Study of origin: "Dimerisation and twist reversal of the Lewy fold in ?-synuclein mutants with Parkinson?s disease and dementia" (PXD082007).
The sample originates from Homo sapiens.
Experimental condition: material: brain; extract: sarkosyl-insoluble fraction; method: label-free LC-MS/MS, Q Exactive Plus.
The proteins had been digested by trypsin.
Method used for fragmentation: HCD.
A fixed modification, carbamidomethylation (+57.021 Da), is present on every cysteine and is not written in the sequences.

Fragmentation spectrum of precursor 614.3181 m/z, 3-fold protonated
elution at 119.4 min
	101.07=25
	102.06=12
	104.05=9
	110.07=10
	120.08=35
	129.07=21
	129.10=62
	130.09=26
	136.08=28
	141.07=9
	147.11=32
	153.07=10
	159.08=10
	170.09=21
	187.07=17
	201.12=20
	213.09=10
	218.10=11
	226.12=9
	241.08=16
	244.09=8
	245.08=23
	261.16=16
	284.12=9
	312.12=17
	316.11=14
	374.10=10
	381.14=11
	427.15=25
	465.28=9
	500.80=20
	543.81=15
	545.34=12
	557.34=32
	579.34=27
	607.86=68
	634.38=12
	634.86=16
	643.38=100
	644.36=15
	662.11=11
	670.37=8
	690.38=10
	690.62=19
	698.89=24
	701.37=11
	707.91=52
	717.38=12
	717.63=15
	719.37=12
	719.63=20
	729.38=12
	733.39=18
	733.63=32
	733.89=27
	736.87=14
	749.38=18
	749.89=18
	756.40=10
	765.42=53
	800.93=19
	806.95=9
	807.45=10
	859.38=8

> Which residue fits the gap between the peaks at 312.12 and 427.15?
gap=115.03; residue=aspartate (D); residue mass=115.03

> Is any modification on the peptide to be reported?
Yes. To be listed: cyclisation to pyroglutamate on the N-terminus.

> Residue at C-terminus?
K, lysine.

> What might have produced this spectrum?
1. (pyro)-QEADEATLARLDLERK, probability 0.99

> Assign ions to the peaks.
101.07 [Q immonium]; 102.06 [E immonium]; 129.10 [y1-H2O]; 130.09 [y1-NH3]; 147.11 [y1]; 159.08 [AD-CO internal]; 187.07 [AD internal]; 213.09 [a2]; 241.08 [b2]; 245.08 [DE internal]; 284.12 [a3]; 312.12 [b3]; 316.11 [EAD internal]; 427.15 [b4]; 465.28 [y7++]; 500.80 [y8++]; 545.34 [y4]; 557.34 [y9++]; 607.86 [y10++]; 634.38 [y11-H2O++]; 634.86 [y11-NH3++]; 643.38 [y11++]; 698.89 [y12-H2O++]; 707.91 [y12++]; 756.40 [y13-H2O++]; 765.42 [y13++]; 800.93 [y14++]

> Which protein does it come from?
Glial fibrillary acidic protein (GFAP, P14136), residues 174 to 189.

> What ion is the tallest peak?
The peak at m/z 643.38 belongs to y11++, i.e. the last 11 residues (ATLARLDLERK), charge 2+.